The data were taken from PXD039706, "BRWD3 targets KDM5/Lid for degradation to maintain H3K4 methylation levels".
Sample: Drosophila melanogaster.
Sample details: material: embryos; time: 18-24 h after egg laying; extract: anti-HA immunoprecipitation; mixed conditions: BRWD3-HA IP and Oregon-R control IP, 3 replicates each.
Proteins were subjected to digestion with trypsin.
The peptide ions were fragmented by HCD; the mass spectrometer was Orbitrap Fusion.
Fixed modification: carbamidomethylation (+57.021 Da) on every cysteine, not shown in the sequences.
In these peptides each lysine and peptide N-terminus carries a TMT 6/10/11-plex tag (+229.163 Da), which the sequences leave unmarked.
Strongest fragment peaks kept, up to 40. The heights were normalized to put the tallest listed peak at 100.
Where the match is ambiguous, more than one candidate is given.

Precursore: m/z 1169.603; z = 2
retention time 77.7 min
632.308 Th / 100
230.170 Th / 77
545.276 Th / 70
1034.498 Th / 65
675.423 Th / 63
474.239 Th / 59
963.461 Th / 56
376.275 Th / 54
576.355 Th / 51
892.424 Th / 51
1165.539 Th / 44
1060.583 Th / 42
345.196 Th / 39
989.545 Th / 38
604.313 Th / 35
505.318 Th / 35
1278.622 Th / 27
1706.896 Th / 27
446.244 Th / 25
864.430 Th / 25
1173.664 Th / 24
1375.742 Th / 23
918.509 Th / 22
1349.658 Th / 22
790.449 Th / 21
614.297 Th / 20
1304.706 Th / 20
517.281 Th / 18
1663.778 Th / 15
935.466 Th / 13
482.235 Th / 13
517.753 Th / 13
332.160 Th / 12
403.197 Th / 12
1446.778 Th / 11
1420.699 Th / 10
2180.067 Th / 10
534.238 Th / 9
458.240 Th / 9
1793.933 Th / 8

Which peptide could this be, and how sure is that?
DEASPYAAMLAAQDVAEK
Assignment confidence: very strong

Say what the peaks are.
376.275 y1, 505.318 y2, 576.355 y3, 675.423 y4, 790.449 y5, 918.509 y6, 989.545 y7, 1060.583 y8, 1173.664 y9, 1304.706 y10, 1375.742 y11, 1446.778 y12, 1706.896 y14, 1793.933 y15, 345.196 b1, 474.239 b2, 545.276 b3, 632.308 b4, 892.424 b6, 963.461 b7, 1034.498 b8, 1165.539 b9, 1278.622 b10, 1349.658 b11, 1420.699 b12, 1663.778 b14, 614.297 b4-H2O, 446.244 a2, 517.281 a3, 604.313 a4, 864.430 a6, 935.466 a7, 332.160 internal PYA, 403.197 internal PYAA, 534.238 internal PYAAM, 230.170 cleaved tag

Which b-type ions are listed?
b1, b2, b3, b4, b6, b7, b8, b9, b10, b11, b12 and b14.